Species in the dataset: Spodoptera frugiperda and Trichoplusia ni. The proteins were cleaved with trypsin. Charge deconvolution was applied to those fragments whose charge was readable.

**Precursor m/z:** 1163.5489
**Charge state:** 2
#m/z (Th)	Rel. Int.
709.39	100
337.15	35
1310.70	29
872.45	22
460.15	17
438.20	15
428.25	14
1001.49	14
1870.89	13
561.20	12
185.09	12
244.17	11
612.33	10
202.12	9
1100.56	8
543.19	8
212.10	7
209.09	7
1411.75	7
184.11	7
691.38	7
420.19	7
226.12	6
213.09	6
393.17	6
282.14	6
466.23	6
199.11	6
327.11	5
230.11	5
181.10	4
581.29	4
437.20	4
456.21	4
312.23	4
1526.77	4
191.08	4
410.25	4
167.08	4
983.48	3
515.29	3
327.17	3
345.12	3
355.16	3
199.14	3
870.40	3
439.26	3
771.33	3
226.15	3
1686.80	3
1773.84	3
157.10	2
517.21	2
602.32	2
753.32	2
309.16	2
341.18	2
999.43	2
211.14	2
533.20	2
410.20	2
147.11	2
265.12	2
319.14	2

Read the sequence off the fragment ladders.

The neutral mass of the precursor (m/z 1163.5489, 2+) is 2325.083 Da.

y-ion ladder, read starting at the C-terminus, from H2O plus a proton (19.018):
y1 147.11: +128.09 = K
y2 244.17: +97.06 = P
y4 428.25: +184.08 = a gap, perhaps P + S
y5 515.29: +87.04 = S
y6 612.33: +97.04 = P
y7 709.39: +97.06 = P
y8 872.45: +163.06 = Y
y9 1001.49: +129.04 = E
y10 1100.56: +99.07 = V
y12 1310.70: +210.14 = a gap, perhaps L/I + P
y13 1411.75: +101.05 = T
y14 1526.77: +115.02 = D
y15 1686.80: +160.03 = C(+57.02)
y16 1773.84: +87.04 = S
y17 1870.89: +97.05 = P
What is left from the last y ion to MH+: 455.20 = an unread stretch

Beginning at a proton (1.007), read the b ions from the N-terminus:
b 355.16: +354.15 = an unread stretch
b 456.21: +101.05 = T

So far the sequence reads (354.15 Da)TPSC[Carbamidomethyl]DT(210.14 Da)VEYPPS(184.08 Da)PK, with masses in place of the unread parts.

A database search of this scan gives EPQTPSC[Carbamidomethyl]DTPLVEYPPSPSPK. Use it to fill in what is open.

- EPQ: calculated 354.154, observed 354.15
- PL: calculated 210.137, observed 210.14
- PS: calculated 184.085, observed 184.08
Calculated mass 2325.083 Da; observed 2325.083 Da.

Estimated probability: 0.99
Identified fragments: 147.11 y1, 244.17 y2, 428.25 y4, 515.29 y5, 612.33 y6, 709.39 y7, 872.45 y8, 1001.49 y9, 1100.56 y10, 1310.70 y12, 1411.75 y13, 1526.77 y14, 1686.80 y15, 1773.84 y16, 1870.89 y17, 355.16 b3, 456.21 b4, 226.15 y2-H2O, 691.38 y7-H2O, 983.48 y9-H2O, 209.09 b2-H2O, 337.15 b3-H2O, 438.20 b4-H2O, 199.11 a2, 327.17 a3, 157.10 PS-CO internal, 167.08 PS-H2O internal, 185.09 PS internal, 202.12 QT-CO internal, 211.14 PL internal, 212.10 QT-H2O internal, 226.12 PQ internal, 230.11 QT internal, 282.14 PPS internal, 327.11 PSC[Carbamidomethyl]-H2O internal, 345.12 PSC[Carbamidomethyl] internal, 439.26 PLVE internal, 460.15 PSC[Carbamidomethyl]D internal, 466.23 PPSPS internal, 561.20 PSC[Carbamidomethyl]DT internal, 602.32 PLVEY internal